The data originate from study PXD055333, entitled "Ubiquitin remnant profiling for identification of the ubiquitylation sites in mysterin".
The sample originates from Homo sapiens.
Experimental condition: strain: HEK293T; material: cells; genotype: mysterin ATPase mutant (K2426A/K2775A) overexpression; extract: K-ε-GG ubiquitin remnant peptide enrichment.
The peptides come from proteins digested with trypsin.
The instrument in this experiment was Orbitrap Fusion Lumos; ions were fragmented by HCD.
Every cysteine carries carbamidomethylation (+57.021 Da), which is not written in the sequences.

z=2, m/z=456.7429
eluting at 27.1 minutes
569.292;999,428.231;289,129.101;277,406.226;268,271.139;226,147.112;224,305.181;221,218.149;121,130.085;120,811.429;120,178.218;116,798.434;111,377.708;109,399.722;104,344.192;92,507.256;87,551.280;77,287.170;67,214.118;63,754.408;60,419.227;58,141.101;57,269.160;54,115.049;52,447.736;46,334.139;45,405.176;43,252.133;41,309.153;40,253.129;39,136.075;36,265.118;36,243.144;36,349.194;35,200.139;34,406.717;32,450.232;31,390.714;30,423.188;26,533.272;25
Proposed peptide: TK[+114.0429]YTSAK - 0.99
Modifications: a diglycine remnant of ubiquitin on K2 | Calculated monoisotopic mass: 911.4712 Da | Intensity explained: 63% | Bond coverage: 6 of 6 | Residues the ladder does not order: none
Interpreted peaks:
147.112	y1
218.149	y2
305.181	y3
406.226	y4
569.292	y5
811.429	y6
344.192	b2
507.256	b3
129.101	y1-18
130.085	y1-17
200.139	y2-18
287.170	y3-18
551.280	y5-18
447.736	precursor-18^2
265.118	internal-YT
423.188	internal-YTSA
136.075	imm. Y